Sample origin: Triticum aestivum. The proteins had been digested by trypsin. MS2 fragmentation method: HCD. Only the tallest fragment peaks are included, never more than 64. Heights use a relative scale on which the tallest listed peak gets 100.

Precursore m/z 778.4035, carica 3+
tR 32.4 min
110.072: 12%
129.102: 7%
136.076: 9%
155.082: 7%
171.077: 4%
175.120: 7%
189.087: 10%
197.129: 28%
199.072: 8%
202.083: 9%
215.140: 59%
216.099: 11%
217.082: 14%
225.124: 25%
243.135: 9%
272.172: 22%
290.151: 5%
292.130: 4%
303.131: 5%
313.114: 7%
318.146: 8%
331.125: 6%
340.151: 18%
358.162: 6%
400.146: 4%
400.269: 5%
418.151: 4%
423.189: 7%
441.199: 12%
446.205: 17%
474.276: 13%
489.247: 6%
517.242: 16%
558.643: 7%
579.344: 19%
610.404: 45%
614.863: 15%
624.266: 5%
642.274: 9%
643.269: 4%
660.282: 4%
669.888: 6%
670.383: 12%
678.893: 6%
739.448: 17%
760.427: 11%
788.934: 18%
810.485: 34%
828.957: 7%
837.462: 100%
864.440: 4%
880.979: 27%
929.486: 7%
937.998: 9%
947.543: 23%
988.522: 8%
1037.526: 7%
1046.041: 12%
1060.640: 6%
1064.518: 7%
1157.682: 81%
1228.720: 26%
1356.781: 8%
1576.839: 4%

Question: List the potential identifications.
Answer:
* ELDTNSPGYQAPLHAEPLKPR | very high, 99%

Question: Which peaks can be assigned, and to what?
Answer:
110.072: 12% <imm H>
129.102: 7% <unassigned>
136.076: 9% <imm Y>
155.082: 7% <PG internal>
171.077: 4% <unassigned>
175.120: 7% <y1>
189.087: 10% <DT-CO internal>
197.129: 28% <unassigned>
199.072: 8% <DT-H2O internal>
202.083: 9% <NS internal>
215.140: 59% <a2>
216.099: 11% <TN internal>
217.082: 14% <DT internal>
225.124: 25% <b2-H2O>
243.135: 9% <b2>
272.172: 22% <y2>
290.151: 5% <unassigned>
292.130: 4% <YQ internal>
303.131: 5% <TNS internal>
313.114: 7% <DTN-H2O internal>
318.146: 8% <PGY internal>
331.125: 6% <DTN internal>
340.151: 18% <b3-H2O>
358.162: 6% <b3>
400.146: 4% <unassigned>
400.269: 5% <y3>
418.151: 4% <unassigned>
423.189: 7% <unassigned>
441.199: 12% <b4-H2O>
446.205: 17% <PGYQ internal>
474.276: 13% <y8 2+>
489.247: 6% <unassigned>
517.242: 16% <PGYQA internal>
558.643: 7% <unassigned>
579.344: 19% <y10 2+>
610.404: 45% <y5>
614.863: 15% <y11 2+>
624.266: 5% <unassigned>
642.274: 9% <b6-H2O>
643.269: 4% <unassigned>
660.282: 4% <b6>
669.888: 6% <y12-H2O 2+>
670.383: 12% <y12-NH3 2+>
678.893: 6% <y12 2+>
739.448: 17% <y6>
760.427: 11% <y13 2+>
788.934: 18% <y14 2+>
810.485: 34% <y7>
828.957: 7% <unassigned>
837.462: 100% <y15 2+>
864.440: 4% <unassigned>
880.979: 27% <y16 2+>
929.486: 7% <y17-NH3 2+>
937.998: 9% <y17 2+>
947.543: 23% <y8>
988.522: 8% <y18 2+>
1037.526: 7% <y19-NH3 2+>
1046.041: 12% <y19 2+>
1060.640: 6% <unassigned>
1064.518: 7% <unassigned>
1157.682: 81% <y10>
1228.720: 26% <y11>
1356.781: 8% <y12>
1576.839: 4% <unassigned>

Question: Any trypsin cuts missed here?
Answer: The peptide contains none.

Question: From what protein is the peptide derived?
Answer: DNA/RNA-binding protein Alba-like domain-containing protein (LOC123084813, A0A3B6HMG9), residues 117 to 137; number of other genes with the same peptide: 1.